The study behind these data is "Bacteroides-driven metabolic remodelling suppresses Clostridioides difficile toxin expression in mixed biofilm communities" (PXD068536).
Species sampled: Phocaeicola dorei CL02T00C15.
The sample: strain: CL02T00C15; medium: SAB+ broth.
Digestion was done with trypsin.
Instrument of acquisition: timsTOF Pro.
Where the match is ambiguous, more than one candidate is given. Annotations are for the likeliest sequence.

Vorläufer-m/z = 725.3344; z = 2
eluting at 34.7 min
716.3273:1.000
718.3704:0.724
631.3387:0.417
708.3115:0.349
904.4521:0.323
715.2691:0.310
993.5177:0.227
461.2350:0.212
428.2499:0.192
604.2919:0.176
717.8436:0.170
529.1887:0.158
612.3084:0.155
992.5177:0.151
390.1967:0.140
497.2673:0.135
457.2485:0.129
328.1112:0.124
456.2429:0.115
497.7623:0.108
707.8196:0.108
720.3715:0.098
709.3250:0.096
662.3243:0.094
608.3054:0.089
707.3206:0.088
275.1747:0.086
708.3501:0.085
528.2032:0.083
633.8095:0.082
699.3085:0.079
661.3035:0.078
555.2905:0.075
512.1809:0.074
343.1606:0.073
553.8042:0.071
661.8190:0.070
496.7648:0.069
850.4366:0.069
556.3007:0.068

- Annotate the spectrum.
  275.1747 is y3+ | 390.1967 is y4+ | 461.2350 is y5+ | 631.3387 is y7+ | 718.3704 is y8+ | 904.4521 is y9+ | 661.3035 is y13++ | 556.3007 is y6-H2O+ | 328.1112 is b3-NH3+ | 528.2032 is b5-H2O+ | 529.1887 is b5-NH3+ | 715.2691 is b6-NH3+ | 716.3273 is prec-H2O++

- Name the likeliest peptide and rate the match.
  QTDSNWSGLADAGK
Assignment confidence: 0.99

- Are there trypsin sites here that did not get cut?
  None.